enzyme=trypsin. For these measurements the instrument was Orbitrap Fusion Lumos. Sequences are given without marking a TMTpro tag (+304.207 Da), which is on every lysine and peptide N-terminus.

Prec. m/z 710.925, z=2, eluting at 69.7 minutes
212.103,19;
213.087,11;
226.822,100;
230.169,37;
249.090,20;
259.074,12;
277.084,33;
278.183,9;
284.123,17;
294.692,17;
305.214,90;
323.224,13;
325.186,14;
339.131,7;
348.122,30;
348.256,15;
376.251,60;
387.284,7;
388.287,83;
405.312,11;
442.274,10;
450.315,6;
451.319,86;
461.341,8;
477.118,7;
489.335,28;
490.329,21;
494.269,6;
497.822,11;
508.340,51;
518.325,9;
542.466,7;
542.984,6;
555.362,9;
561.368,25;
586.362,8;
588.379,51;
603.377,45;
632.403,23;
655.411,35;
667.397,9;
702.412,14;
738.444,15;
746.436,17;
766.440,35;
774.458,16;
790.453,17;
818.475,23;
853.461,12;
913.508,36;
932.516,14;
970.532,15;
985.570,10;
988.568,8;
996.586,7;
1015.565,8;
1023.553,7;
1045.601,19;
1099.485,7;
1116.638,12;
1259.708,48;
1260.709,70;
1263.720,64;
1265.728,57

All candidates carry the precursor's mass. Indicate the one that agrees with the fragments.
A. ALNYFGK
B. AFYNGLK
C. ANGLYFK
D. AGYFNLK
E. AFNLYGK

A (ALNYFGK). Matched b and y ions per candidate: 12 for A, 4 for B, 4 for C, 5 for D and 6 for E.

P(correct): 99%
Fragment matches: whole tag at 305.214 | a1 at 348.256 | b1 at 376.251 | y1 at 451.319 | a2 at 461.341 | b2 at 489.335 | y2-H2O at 490.329 | y2 at 508.340 | b3 at 603.377 | y3 at 655.411 | parent-NH3++ at 702.412 | a4 at 738.444 | b4 at 766.440 | y4 at 818.475 | b5 at 913.508 | y5 at 932.516 | b6 at 970.532 | y6 at 1045.601